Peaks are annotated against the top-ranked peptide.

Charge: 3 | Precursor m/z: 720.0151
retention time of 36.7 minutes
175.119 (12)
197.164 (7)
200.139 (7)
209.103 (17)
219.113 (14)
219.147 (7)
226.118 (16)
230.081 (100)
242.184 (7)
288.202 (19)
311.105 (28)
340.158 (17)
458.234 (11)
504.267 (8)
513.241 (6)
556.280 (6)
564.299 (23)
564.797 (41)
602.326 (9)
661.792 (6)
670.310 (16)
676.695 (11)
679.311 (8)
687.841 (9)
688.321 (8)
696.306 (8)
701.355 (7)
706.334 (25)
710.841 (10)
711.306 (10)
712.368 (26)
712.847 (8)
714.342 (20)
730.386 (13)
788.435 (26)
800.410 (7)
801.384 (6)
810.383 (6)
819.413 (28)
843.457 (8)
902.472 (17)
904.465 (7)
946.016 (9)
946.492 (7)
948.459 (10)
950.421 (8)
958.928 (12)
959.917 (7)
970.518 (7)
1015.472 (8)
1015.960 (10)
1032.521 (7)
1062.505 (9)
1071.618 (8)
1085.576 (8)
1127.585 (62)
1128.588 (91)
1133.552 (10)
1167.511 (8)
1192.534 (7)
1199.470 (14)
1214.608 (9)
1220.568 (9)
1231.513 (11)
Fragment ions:
242.184,b2
513.241,b9^2
661.792,b12-NH3^2
670.310,b12^2
679.311,y12^2
688.321,y6-H2O
706.334,y6
714.342,parent-NH3^3
801.384,b7
819.413,y7
948.459,y8
950.421,y17-NH3^2
958.928,y17^2
1015.472,y18^2
1062.505,y9
1133.552,y10
1220.568,y11
Rank 1: KIDDEISHSANEISDQTQK, probability 99%
Modifications: none
Precursor error: +2.3 ppm
Explained intensity: 20%
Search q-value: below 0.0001
Precursor neutral mass: 2157.023 Da
Residues the ladder does not order: D3-S7, S14-K19

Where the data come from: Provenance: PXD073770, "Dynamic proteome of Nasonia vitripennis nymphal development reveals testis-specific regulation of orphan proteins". The material is from Nasonia vitripennis. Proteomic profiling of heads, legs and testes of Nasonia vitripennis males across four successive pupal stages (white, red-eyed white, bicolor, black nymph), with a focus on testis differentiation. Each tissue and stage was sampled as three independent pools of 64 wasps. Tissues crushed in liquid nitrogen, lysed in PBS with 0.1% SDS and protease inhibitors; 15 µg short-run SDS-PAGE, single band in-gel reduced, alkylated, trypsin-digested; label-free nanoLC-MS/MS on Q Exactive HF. The digest was prepared with trypsin. Note that the instrument was Q Exactive HF.